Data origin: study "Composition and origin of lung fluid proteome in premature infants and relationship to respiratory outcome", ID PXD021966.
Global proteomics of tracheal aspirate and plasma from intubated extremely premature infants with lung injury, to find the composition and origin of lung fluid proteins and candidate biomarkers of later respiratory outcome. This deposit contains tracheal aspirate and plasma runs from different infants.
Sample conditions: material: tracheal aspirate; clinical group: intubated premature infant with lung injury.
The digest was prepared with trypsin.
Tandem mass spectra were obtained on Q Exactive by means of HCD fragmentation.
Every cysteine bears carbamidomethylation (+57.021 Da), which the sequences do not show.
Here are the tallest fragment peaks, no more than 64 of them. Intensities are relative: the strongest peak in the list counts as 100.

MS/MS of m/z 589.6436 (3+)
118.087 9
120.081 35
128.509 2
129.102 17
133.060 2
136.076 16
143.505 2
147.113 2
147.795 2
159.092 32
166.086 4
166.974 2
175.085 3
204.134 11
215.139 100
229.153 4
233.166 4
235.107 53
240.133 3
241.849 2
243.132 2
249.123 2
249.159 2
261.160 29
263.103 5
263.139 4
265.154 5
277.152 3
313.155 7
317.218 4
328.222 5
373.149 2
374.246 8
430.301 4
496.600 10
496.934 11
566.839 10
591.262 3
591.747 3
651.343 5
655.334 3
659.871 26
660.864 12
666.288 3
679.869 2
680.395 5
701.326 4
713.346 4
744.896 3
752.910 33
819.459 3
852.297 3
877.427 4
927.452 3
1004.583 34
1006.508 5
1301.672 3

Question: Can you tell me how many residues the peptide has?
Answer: A total of 15 residues.

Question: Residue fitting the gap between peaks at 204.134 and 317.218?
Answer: The distance between the peaks is 113.084, which fits the residue mass of leucine or isoleucine (L/I), 113.084.

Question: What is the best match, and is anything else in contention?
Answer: DFWGEKPNLSYIIGK (firm, 99%)

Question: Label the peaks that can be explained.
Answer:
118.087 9 unassigned
120.081 35 immonium F
128.509 2 unassigned
129.102 17 y1-H2O
133.060 2 unassigned
136.076 16 immonium Y
143.505 2 unassigned
147.113 2 y1
147.795 2 unassigned
159.092 32 immonium W
166.086 4 unassigned
166.974 2 unassigned
175.085 3 unassigned
204.134 11 y2
215.139 100 unassigned
229.153 4 unassigned
233.166 4 unassigned
235.107 53 a2
240.133 3 unassigned
241.849 2 unassigned
243.132 2 unassigned
249.123 2 unassigned
249.159 2 int(YI-CO)
261.160 29 unassigned
263.103 5 b2
263.139 4 unassigned
265.154 5 unassigned
277.152 3 int(YI)
313.155 7 unassigned
317.218 4 y3
328.222 5 unassigned
373.149 2 int(WGE)
374.246 8 unassigned
430.301 4 y4
496.600 10 unassigned
496.934 11 unassigned
566.839 10 y10^2+
591.262 3 unassigned
591.747 3 unassigned
651.343 5 unassigned
655.334 3 unassigned
659.871 26 y12^2+
660.864 12 unassigned
666.288 3 unassigned
679.869 2 unassigned
680.395 5 y6
701.326 4 unassigned
713.346 4 unassigned
744.896 3 unassigned
752.910 33 y13^2+
819.459 3 unassigned
852.297 3 unassigned
877.427 4 unassigned
927.452 3 unassigned
1004.583 34 y9
1006.508 5 unassigned
1301.672 3 unassigned

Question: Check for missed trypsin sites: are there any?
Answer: Zero missed sites.